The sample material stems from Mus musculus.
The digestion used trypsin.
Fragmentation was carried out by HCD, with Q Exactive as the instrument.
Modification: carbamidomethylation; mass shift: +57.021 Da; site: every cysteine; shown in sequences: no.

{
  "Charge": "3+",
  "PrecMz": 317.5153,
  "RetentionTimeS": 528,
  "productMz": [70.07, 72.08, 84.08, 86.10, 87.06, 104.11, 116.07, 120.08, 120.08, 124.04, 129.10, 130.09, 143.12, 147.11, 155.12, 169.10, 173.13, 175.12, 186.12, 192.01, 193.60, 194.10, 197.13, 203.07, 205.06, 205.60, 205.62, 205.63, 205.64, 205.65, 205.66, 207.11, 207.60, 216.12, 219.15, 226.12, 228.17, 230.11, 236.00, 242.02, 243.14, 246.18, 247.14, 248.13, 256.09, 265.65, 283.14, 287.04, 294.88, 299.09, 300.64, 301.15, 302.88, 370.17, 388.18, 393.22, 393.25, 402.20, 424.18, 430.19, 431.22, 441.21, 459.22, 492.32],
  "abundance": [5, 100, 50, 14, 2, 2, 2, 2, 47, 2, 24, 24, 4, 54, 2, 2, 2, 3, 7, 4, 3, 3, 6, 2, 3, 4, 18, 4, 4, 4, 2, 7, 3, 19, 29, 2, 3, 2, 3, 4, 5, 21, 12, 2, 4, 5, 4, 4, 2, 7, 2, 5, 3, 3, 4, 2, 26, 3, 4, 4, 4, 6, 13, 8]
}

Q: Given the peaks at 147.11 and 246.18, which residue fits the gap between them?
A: Observed difference: 99.07. Matching residue: valine (V). Residue mass: 99.07.

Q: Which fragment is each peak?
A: [(147.11, "y1 +K"), (246.18, "y2 +V"), (393.25, "y3 +F"), (197.13, "y3^2"), (492.32, "y4 +V"), (186.12, "b2 +GK"), (301.15, "b3 +D"), (388.18, "b4 +S"), (459.22, "b5 +A"), (230.11, "b5^2"), (129.10, "y1-H2O"), (130.09, "y1-NH3"), (228.17, "y2-H2O"), (169.10, "b2-NH3"), (283.14, "b3-H2O"), (370.17, "b4-H2O"), (441.21, "b5-H2O"), (431.22, "a5"), (203.07, "internal-DS"), (219.15, "internal-VF-CO"), (247.14, "internal-VF"), (402.20, "internal-KDSA"), (72.08, "Imm-V"), (84.08, "Imm-K-NH3"), (120.08, "Imm-F")]

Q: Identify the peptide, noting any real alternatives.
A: GKDSAVFVK (confident, 99%)

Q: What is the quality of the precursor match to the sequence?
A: Since the calculated m/z is 317.5150, the error works out to +0.8 ppm.

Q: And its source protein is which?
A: Lipoprotein lipase (Lpl, P11152), residues 456 to 464.

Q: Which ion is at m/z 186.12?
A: The peak at m/z 186.12 belongs to b2, i.e. the first 2 residues (GK), charge 1+.

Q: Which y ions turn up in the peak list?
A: y1, y2, y3 and y4.